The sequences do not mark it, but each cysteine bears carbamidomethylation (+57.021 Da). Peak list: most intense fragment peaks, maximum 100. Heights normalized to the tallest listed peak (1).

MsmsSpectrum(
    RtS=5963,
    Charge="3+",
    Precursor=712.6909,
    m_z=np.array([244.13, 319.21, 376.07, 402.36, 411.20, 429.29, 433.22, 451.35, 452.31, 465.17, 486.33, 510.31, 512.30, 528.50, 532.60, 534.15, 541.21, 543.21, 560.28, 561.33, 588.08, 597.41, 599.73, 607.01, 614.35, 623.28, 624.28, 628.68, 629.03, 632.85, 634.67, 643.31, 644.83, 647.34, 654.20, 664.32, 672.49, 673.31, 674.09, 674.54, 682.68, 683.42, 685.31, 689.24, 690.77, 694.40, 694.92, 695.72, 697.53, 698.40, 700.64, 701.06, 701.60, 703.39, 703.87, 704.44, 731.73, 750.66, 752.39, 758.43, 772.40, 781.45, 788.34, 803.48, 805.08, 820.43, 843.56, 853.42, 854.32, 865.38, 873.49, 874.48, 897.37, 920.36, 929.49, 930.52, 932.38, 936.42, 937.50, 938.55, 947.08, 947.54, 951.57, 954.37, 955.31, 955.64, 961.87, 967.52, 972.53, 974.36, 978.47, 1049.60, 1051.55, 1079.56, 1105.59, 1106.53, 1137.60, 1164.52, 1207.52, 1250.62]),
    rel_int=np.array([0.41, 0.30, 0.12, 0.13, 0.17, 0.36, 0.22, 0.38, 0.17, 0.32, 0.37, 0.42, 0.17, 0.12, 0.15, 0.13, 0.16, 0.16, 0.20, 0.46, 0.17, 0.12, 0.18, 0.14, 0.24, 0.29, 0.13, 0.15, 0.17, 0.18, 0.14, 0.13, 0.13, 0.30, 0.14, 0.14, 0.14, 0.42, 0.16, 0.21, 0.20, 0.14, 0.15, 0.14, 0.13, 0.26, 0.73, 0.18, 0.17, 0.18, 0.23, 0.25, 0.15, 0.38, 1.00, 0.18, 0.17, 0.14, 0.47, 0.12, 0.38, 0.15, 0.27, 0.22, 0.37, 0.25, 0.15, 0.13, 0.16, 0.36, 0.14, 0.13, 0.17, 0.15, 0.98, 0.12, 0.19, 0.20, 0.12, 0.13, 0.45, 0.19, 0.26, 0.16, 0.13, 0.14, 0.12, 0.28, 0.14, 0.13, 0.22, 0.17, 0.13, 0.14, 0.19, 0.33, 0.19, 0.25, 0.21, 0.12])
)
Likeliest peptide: AYPTGALEEFQPTLM(ox)AGVPK
Confidence: 0.90
Modified residues: oxidation on M15 | Theoretical neutral mass: 2135.0609 Da | Mass error: -4.7 ppm | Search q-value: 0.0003 | Residues the ladder does not order: A1-Y2, P3-T4, G5-A6, L7-E8, P12-T13, L14-G17, P19-K20
Ion assignments: 244.13 = y(2), 929.49 = y(9), 465.17 = y(9)²⁺, 788.34 = y(14)²⁺, 951.57 = y(18)²⁺, 433.22 = b(4), 561.33 = b(6), 803.48 = b(8), 932.38 = b(9), 1079.56 = b(10), 1207.52 = b(11), 703.39 = b(13)²⁺, 897.37 = b(17)²⁺, 947.08 = b(18)²⁺, 543.21 = b(6)-H2O, 930.52 = y(9) isotope

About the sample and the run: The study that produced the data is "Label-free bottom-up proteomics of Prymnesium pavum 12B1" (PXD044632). organism=Prymnesium parvum. Recorded for this sample: strain: 12B1; material: lyophilized cell pellet; extract: tryptic peptides (urea/SDS lysate). The digestion used trypsin. Spectra were acquired by CID fragmentation; the instrument was Orbitrap Fusion. Fragment m/z values are accurate only to about 0.5.